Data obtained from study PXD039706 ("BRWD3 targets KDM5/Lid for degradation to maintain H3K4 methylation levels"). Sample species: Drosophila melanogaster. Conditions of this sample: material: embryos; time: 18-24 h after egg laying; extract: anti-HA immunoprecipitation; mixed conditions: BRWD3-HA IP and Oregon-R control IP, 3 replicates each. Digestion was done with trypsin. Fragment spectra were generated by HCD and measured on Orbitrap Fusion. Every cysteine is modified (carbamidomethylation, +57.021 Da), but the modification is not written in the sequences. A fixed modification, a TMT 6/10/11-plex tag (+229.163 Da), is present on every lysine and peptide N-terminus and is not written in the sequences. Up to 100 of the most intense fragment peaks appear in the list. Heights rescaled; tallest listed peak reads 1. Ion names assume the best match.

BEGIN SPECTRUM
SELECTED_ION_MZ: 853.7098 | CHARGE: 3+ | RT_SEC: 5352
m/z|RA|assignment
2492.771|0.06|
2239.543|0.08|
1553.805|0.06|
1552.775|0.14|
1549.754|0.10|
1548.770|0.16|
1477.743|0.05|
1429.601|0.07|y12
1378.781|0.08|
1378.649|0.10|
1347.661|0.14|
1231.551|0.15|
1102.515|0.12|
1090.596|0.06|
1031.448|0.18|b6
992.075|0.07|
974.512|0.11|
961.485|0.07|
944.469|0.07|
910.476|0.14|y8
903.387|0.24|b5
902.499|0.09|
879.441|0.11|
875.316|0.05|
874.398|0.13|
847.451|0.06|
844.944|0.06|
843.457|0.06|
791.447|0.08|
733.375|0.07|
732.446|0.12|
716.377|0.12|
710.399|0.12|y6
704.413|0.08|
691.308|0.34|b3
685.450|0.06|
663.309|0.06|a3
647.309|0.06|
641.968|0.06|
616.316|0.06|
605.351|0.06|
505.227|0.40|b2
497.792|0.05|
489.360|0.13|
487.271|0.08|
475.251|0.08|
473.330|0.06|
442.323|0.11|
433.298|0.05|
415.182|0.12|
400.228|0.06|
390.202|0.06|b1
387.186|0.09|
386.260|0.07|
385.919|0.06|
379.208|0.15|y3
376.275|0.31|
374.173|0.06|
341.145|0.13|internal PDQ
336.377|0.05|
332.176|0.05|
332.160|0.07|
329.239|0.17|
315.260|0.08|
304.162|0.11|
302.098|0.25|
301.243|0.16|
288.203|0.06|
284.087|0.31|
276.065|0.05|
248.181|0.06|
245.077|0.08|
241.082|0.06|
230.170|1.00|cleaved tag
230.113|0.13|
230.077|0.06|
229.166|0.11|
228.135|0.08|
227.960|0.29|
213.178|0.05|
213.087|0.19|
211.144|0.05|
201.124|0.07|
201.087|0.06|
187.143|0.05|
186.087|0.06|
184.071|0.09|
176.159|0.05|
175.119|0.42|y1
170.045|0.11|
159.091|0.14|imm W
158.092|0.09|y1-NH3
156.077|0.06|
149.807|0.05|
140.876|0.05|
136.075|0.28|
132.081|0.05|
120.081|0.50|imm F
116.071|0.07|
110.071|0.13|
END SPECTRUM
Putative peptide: CDWPDQVEDCDAEAFLGFR [99%]
Elemental formula: C108[13C]4H160N27[15N]O37S2 | Calculated monoisotopic mass: 2558.1045 Da | Mass error: +1.2 ppm | Matched intensity: 34% | Backbone bonds with an ion: 10 of 18 | Source protein: Isoform A of Protein obstructor-E (obst-E, Q9VMM6-2) | Protein's organism: Drosophila melanogaster